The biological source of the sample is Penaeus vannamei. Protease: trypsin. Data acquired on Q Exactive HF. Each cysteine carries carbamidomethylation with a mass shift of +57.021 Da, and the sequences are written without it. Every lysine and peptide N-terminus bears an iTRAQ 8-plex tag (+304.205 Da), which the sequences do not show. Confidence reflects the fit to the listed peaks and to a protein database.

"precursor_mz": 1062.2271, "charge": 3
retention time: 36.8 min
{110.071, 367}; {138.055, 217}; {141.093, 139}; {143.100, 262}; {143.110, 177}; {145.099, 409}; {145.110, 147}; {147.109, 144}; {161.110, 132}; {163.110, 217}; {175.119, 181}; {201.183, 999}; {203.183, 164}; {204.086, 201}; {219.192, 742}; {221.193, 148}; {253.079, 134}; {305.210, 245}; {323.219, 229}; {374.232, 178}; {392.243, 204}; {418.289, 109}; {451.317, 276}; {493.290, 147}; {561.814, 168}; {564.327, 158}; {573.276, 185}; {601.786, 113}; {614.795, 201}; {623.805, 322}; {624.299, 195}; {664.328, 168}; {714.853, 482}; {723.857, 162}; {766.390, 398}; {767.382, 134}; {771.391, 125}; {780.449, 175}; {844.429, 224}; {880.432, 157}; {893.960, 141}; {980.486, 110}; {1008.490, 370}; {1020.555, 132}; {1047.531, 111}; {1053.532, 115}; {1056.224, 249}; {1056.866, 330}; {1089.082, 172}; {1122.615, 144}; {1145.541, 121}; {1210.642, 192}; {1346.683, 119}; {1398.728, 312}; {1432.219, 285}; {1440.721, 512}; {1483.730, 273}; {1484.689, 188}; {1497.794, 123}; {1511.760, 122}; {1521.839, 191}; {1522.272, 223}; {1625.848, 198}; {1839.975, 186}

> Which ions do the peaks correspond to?
451.317 y1 +K, 780.449 y4 +PMT, 1122.615 y7 +GER, 561.814 y7(2+), 1398.728 y9 +FE, 1497.794 y10 +V, 1625.848 y11 +Q, 1839.975 y13 +TI, 1020.555 y15(2+) +TV, 1089.082 y16(2+) +H, 1346.683 y21(2+), 392.243 b1 +S, 493.290 b2 +T, 564.327 b3 +A, 766.390 b5 +SD, 880.432 b6 +N, 1008.490 b7 +Q, 1145.541 b8 +H, 573.276 b8(2+), 623.805 b9(2+) +T, 723.857 b11(2+) +VT, 844.429 b13(2+) +IQ, 893.960 b14(2+) +V, 614.795 b9-H2O(2+), 664.328 b10-H2O(2+), 714.853 b11-H2O(2+), 771.391 b12-H2O(2+), 980.486 a7, 1056.224 p-H2O(3+), 110.071 imm H, 305.210 tag ion

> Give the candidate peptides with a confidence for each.
1. STASDNQHTVTIQVFEGERPMTK	firm